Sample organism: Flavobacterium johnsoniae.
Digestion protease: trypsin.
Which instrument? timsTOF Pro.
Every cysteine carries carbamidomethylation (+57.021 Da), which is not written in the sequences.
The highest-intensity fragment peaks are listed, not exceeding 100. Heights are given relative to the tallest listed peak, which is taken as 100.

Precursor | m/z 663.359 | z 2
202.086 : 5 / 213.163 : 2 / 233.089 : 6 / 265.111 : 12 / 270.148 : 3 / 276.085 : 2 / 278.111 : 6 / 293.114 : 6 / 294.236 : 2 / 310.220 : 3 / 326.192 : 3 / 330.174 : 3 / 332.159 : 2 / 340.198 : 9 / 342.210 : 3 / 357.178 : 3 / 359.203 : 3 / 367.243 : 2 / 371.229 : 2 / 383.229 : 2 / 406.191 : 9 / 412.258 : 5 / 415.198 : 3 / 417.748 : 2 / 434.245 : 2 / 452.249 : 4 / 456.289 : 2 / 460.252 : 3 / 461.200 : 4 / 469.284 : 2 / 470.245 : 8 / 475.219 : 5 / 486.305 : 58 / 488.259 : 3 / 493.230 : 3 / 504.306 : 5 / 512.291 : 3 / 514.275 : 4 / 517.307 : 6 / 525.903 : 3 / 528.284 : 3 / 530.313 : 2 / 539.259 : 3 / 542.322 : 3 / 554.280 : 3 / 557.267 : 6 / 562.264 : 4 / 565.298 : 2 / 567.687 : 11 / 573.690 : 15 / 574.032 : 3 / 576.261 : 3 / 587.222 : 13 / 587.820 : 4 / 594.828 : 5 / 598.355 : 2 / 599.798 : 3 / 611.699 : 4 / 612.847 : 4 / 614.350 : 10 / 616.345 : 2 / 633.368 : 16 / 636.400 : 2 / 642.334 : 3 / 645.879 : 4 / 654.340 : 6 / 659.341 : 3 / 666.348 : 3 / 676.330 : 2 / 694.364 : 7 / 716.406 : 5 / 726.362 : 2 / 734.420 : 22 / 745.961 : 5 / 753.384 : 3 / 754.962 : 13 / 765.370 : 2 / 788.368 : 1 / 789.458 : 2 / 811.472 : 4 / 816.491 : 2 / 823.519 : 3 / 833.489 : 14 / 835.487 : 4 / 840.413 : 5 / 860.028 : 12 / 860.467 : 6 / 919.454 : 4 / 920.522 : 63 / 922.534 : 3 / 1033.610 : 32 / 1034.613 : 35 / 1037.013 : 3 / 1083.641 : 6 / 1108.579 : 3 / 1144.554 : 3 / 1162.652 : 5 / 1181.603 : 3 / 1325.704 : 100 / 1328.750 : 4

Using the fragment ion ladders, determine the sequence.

Taking the precursor at m/z 663.359 with its charge of 2+, we get a neutral mass of 1324.703 Da.

Reading from the C-terminal end, the y series starts at water plus a proton (19.018):
y(n) 486.305: +467.287 = an unassigned stretch
y(n) 633.368: +147.063 = F
y(n) 734.420: +101.052 = T
y(n) 833.489: +99.069 = V
y(n) 920.522: +87.033 = S
y(n) 1033.610: +113.088 = L/I
y(n) 1162.652: +129.042 = E
Remainder from the last y ion to MH+: 163.06 = Y

In the b series, reading runs from the N-terminus and begins at a proton (1.007):
b2 293.114: +292.107 = a gap (could be E + Y, in either order)
b4 493.230: +200.116 = a gap (could be L/I + S, or T + V, in either order)
b(n) 840.413: +347.183 = an unassigned stretch
From the final b ion to the full peptide (MH+, water subtracted): 467.29 = an unassigned stretch

These steps get as far as YELSVTF<467.287>, leaving the gaps open. I and L are not distinguished.

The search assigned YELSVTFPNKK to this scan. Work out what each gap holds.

The gap of 467.287 is PNKK, calculated 467.286.
The whole peptide comes to 1324.703 Da, against 1324.703 measured.

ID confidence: 0.99
Identified fragments:
293.11 → b2
340.20 → int. PNK
359.20 → y6-NH3^2+
452.25 → y8-NH3^2+
475.22 → b4-H2O
486.31 → y4
493.23 → b4
517.31 → y9^2+
616.35 → y5-NH3
633.37 → y5
716.41 → y6-H2O
734.42 → y6
833.49 → y7
840.41 → b7
919.45 → b8-H2O
920.52 → y8
1033.61 → y9
1034.61 → y9 isotope
1162.65 → y10
1325.70 → prec